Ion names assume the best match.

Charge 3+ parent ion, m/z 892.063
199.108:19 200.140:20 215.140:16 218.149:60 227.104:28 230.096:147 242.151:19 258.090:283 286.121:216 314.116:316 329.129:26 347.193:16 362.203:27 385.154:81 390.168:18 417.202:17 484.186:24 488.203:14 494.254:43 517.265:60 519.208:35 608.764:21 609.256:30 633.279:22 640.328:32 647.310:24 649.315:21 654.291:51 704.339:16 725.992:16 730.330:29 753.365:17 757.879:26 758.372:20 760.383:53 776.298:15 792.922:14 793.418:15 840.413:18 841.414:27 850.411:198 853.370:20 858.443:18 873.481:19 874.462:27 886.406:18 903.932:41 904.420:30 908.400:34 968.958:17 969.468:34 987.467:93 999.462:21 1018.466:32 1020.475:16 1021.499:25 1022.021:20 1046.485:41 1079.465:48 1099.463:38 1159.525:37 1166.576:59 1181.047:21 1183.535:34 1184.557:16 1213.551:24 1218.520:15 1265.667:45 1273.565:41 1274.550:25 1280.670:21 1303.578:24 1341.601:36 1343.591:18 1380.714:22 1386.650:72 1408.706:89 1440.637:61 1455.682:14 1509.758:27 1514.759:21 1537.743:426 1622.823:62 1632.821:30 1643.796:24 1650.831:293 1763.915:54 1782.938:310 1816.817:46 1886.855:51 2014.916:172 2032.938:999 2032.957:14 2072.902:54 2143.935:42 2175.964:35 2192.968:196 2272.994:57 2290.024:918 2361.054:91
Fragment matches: y2 +AK at 218.149, y3 +E at 347.193, y4 +F at 494.254, y5 +C[Carbamidomethyl] at 654.291, y6 +V at 753.365, y7 +P at 850.411, y8 +H at 987.467, y10 +GD at 1159.525, y11 +N at 1273.565, y12 +L at 1386.650, y13 +K at 1514.759, y13^2 at 757.879, y14 +E at 1643.796, y15^2 +Y at 903.932, y17 +PE at 2032.938, y18 +C[Carbamidomethyl] at 2192.968, y19 +P at 2290.024, y20 +A at 2361.054, y20^2 at 1181.047, b3 +C[Pyro-carbamidomethyl]GI at 314.116, b4 +A at 385.154, y2-H2O at 200.140, y7-NH3^2 at 417.202, y8-H2O at 969.468, y17-H2O at 2014.916, y18-NH3 at 2175.964, y19-NH3 at 2272.994, a3 at 286.121, internal PE-CO at 199.108, internal PE at 227.104, internal PC[Carbamidomethyl]-CO at 230.096, internal GIA at 242.151, internal PC[Carbamidomethyl] at 258.090, internal APC[Carbamidomethyl] at 329.129, internal PEY at 390.168, internal PC[Carbamidomethyl]PE at 484.186, internal PEYE at 519.208, internal PEYEKL at 760.383
Best candidate: C[Pyro-carbamidomethyl]GIAPC[Carbamidomethyl]PEYEKLNGDHPVC[Carbamidomethyl]FEAK
Reliability: likely, 70%
Neutral mass: 2673.167 Da

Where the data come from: Taxon: Nematostella vectensis. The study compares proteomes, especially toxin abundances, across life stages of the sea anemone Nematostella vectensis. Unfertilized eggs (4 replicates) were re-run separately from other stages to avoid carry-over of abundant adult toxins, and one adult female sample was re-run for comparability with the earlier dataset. Digestion: trypsin. Instrument | Q Exactive. Fragment m/z values are singly charged equivalents where a charge could be assigned, and as recorded otherwise.